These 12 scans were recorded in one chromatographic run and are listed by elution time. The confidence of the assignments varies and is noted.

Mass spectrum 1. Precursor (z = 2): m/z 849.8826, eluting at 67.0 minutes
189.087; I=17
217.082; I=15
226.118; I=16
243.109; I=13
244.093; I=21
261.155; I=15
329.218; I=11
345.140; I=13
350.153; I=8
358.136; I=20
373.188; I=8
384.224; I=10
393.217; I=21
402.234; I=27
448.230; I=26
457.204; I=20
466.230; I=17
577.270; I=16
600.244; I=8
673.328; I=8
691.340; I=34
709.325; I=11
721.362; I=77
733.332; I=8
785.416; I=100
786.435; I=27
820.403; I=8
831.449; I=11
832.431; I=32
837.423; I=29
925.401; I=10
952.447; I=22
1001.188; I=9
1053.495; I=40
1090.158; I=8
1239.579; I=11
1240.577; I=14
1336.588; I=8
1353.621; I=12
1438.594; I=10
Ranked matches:
* SEQNWTDTGRFDNK picked at isotope +1 (0.99)
Source protein: Methyltransferase, putative (CT0890, Q8KE04)
Ions assigned: 189.087 a2, 217.082 b2, 261.155 y2, 345.140 b3, 820.403 y7-NH3, 837.423 y7, 952.447 y8, 1053.495 y9, 1239.579 y10, 1240.577 y10 M+1, 1336.588 y11-NH3, 1353.621 y11

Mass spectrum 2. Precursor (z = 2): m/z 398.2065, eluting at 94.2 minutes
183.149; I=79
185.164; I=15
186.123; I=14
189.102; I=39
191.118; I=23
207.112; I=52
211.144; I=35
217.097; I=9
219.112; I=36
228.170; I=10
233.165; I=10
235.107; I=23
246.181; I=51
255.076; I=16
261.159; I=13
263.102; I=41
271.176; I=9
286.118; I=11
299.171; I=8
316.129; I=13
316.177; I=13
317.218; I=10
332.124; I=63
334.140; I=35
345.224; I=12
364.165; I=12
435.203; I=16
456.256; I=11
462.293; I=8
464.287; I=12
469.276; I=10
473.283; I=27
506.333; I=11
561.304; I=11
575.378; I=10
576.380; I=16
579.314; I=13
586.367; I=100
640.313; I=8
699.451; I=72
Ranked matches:
* S(-h2o)FDFAVK (0.70)
* SFD(-h2o)FAVK (0.15)
* anything else (0.15)
The peaks do not settle the modification site.
Source protein: Chlorosome envelope protein D (csmD, H2VFJ4)
Ions assigned (best match): 189.102 a2, 217.097 b2, 228.170 y2-H2O, 246.181 y2, 317.218 y3, 332.124 b3, 334.140 int. DFA, 464.287 y4, 561.304 y5-H2O, 579.314 y5

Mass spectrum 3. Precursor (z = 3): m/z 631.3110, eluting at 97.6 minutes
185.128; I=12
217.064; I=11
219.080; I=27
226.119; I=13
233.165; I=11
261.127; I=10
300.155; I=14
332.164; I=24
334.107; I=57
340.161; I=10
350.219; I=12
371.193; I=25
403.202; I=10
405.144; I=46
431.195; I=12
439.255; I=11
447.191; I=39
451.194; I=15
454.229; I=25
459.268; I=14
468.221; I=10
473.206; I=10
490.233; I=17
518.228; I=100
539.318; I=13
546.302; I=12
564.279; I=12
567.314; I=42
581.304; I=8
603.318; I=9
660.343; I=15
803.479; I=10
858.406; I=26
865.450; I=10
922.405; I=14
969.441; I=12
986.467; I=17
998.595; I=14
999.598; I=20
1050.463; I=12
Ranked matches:
* QGGPQIFIQDM(ox)NSGQVR picked at isotope +1 (0.99)
Source protein: Protein TolB homolog (CT0636, Q8KEQ0)
Ions assigned: 340.161 b4, 451.194 b5-NH3, 459.268 y4, 468.221 b5, 546.302 y5, 564.279 b6-NH3, 581.304 b6, 660.343 y6, 858.406 y8-CH4SO, 922.405 y8, 986.467 y9-CH4SO, 1050.463 y9

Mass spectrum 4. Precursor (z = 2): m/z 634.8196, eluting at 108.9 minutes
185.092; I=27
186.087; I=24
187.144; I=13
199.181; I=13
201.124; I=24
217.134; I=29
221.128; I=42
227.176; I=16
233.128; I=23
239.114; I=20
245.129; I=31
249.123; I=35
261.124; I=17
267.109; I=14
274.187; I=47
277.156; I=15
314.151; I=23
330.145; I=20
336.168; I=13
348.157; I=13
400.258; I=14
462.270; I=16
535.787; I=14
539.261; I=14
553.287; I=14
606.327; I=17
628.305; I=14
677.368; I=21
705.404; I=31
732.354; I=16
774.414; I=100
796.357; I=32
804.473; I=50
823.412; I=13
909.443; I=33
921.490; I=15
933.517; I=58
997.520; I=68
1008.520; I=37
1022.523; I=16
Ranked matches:
* YPSFPAGTW(ox)VK (0.70)
* anything else (0.30)
Ions assigned: 233.128 a2, 261.124 b2, 330.145 b3-H2O, 348.157 b3, 553.287 y10^2, 606.327 y5, 677.368 y6, 774.414 y7, 921.490 y8, 1008.520 y9

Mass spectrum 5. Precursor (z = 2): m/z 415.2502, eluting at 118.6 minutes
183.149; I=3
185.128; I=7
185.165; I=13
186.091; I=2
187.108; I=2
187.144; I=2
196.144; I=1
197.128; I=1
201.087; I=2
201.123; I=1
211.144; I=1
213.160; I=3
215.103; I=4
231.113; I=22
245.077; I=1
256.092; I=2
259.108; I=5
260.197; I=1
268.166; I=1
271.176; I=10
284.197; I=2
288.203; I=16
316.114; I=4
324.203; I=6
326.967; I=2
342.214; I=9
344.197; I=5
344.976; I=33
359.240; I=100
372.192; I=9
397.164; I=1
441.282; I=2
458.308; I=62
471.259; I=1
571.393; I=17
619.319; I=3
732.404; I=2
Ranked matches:
* (pyro)-EFLVALR (0.75)
* anything else (0.25)
Ions assigned: 185.128 int. AL, 185.165 int. LV-CO, 213.160 int. LV, 231.113 a2, 259.108 b2, 271.176 y2-NH3, 284.197 int. LVA, 288.203 y2, 342.214 y3-NH3, 344.197 a3, 359.240 y3, 372.192 b3, 441.282 y4-NH3, 458.308 y4, 471.259 b4, 571.393 y5

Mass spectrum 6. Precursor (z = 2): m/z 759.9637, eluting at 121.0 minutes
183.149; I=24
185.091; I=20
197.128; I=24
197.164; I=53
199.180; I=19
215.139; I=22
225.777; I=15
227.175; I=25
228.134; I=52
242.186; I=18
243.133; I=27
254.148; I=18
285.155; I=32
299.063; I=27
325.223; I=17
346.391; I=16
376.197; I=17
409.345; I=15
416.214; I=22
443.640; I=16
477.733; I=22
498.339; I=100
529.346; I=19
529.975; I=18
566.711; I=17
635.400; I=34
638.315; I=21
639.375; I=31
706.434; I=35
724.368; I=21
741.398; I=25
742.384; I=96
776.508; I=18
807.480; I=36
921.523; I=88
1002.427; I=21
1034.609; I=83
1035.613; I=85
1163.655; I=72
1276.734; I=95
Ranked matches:
* KILEINTAHPIIR picked at isotope +1 (0.99)
Source protein: Chaperone protein HtpG (htpG, Q8KE61)
Ions assigned: 242.186 b2, 498.339 y4, 635.400 y5, 706.434 y6, 807.480 y7, 921.523 y8, 1034.609 y9, 1035.613 y9 M+1, 1163.655 y10, 1276.734 y11

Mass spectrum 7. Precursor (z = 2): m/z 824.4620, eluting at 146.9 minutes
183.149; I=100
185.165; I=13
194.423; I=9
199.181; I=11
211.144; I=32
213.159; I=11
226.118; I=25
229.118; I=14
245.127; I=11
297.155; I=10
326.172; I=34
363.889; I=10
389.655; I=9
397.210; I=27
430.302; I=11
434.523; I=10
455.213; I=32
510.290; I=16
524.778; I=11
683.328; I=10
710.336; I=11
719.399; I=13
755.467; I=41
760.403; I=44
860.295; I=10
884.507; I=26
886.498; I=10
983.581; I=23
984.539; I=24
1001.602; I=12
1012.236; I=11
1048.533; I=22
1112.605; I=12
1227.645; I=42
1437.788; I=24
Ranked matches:
* PIPIDEVEPVEAIVK (0.99)
Source protein: Glutamate synthase [NADPH] large chain (gltB, Q8KFC6)
Ions assigned: 183.149 a2, 185.165 int. IV-CO, 211.144 b2, 213.159 int. IV, 229.118 int. ID, 326.172 int. PID, 397.210 int. PVEA, 430.302 y4, 455.213 int. PIDE, 510.290 int. PVEAI, 683.328 int. PIDEVE, 719.399 y13^2, 755.467 y7, 884.507 y8, 983.581 y9, 1227.645 y11, 1437.788 y13

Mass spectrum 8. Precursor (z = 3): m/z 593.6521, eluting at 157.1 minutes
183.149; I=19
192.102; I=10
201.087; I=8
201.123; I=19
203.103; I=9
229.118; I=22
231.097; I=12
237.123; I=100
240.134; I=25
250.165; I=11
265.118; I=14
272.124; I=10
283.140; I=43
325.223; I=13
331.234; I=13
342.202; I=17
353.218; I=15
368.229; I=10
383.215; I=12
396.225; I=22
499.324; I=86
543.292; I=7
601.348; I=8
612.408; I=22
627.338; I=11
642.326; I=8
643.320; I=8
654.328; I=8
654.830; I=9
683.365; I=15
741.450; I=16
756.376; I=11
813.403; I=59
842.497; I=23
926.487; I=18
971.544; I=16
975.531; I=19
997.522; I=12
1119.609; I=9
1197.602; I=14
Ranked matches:
* TYPANLFETEIPAALK picked at isotope +1 (0.90)
Source protein: Pyruvate, phosphate dikinase (ppd, Q8KBV0)
Ions assigned: 203.103 int. ET-CO, 231.097 int. ET, 237.123 a2, 240.134 int. PAA, 250.165 y5^2, 265.118 b2, 283.140 int. PAN, 331.234 y3, 353.218 int. IPAA, 396.225 int. PANL, 499.324 y5, 543.292 int. PANLF, 612.408 y6, 642.326 b6-H2O, 741.450 y7, 842.497 y8, 971.544 y9

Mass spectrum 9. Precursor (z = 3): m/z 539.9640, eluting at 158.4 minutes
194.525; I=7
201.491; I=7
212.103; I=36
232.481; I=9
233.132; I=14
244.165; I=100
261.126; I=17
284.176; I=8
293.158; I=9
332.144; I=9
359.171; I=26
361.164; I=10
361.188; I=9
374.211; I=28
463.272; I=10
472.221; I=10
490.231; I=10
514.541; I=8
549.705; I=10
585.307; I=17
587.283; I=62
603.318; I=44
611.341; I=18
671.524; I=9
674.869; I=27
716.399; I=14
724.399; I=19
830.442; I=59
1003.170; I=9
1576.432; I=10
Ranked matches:
* M(ox)LLTQIAPNFLDPK picked at isotope +1 (0.90)
Source protein: Major intrinsic protein (CT1472, Q8KCF0)
Ions assigned: 212.103 int. PN, 233.132 a2, 244.165 y2, 261.126 b2, 359.171 int. PNF, 374.211 b3, 490.231 int. NFLD, 585.307 b5-H2O, 587.283 int. PNFLD, 603.318 b5, 716.399 b6, 830.442 y7

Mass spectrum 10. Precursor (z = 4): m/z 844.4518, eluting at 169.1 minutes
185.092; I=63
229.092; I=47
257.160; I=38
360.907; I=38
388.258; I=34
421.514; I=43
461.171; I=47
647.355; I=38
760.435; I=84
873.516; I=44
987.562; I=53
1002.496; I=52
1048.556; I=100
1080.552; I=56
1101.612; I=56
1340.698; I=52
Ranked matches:
* KIGQGYLINNLPSEM(ox)VEESKFHALVTALQK picked at isotope +1 (0.60)
* anything else (0.40)
Ions assigned: 185.092 int. PS, 229.092 int. NN, 257.160 y2-H2O, 388.258 y3, 461.171 int. PSEM(ox), 647.355 b6, 760.435 b7, 873.516 b8, 987.562 b9, 1048.556 y19-CH4SO^2, 1080.552 y19^2, 1101.612 b10

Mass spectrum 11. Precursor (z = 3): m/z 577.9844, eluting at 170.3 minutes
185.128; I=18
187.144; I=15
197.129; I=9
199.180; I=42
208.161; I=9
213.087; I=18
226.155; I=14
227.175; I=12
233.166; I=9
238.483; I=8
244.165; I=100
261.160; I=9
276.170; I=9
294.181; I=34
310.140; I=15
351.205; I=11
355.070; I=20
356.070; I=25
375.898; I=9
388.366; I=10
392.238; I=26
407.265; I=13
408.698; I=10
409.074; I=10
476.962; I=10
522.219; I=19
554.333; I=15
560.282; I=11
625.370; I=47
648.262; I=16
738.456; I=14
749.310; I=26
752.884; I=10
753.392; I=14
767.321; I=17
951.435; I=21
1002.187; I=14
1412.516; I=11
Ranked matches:
* LLPPDPDGSTIAFIFK picked at isotope +1 (0.90)
Source protein: Elongation factor G (fusA-2, Q8KG26)
Ions assigned: 199.180 a2, 227.175 b2, 276.170 y2-H2O, 294.181 y2, 310.140 int. PPD, 407.265 y3, 522.219 int. PPDPD, 554.333 y4, 625.370 y5, 738.456 y6, 752.884 y14^2, 753.392 y14^2 M+1

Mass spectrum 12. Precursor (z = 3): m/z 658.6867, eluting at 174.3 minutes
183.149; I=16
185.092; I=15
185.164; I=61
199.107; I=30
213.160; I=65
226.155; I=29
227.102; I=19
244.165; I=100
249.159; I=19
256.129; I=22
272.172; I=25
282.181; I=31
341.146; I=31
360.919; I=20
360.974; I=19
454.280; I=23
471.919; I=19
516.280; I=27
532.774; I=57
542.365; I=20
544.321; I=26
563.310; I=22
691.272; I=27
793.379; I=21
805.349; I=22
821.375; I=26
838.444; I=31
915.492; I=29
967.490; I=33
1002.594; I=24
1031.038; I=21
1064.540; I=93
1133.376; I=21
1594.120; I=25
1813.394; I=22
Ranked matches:
* VLFSSVLYPENYGFIPK picked at isotope +1 (0.90)
Source protein: inorganic diphosphatase (ppa, Q8KE67)
Ions assigned: 185.164 a2, 199.107 int. PE-CO, 213.160 b2, 226.155 y2-H2O, 227.102 int. PE, 244.165 y2, 341.146 int. PEN, 516.280 b5-H2O, 532.774 y9^2, 838.444 y7, 967.490 y8, 1064.540 y9

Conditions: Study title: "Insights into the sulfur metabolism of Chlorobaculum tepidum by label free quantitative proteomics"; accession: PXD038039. Material from Chlorobaculum tepidum TLS was analysed. The sample: material: whole cell lysate; time: 40 hours post incubation. Digestion: trypsin. MS2 fragmentation method: HCD.